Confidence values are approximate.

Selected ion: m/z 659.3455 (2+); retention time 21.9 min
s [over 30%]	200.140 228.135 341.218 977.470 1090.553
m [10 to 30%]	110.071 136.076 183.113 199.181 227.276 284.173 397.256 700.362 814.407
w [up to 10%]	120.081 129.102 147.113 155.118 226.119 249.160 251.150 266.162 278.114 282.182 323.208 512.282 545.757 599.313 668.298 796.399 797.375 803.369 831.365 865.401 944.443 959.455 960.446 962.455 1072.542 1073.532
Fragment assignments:
147.113,y1 +K
284.173,y2 +H
397.256,y3 +L
512.282,y4 +D
599.313,y5 +S
700.362,y6 +T
814.407,y7 +N
977.470,y8 +Y
1090.553,y9 +L
228.135,b2 +NL
341.218,b3 +L
129.102,y1-H2O
266.162,y2-H2O
796.399,y7-H2O
797.375,y7-NH3
959.455,y8-H2O
960.446,y8-NH3
1072.542,y9-H2O
1073.532,y9-NH3
323.208,b3-H2O
200.140,a2
251.150,int(LH)
278.114,int(YN)
110.071,immonium H
136.076,immonium Y
Peptide: NLLYNTSDLHK [99%]
Modifications: none; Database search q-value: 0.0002

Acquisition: Digestion protease: trypsin. Dissociation method: HCD.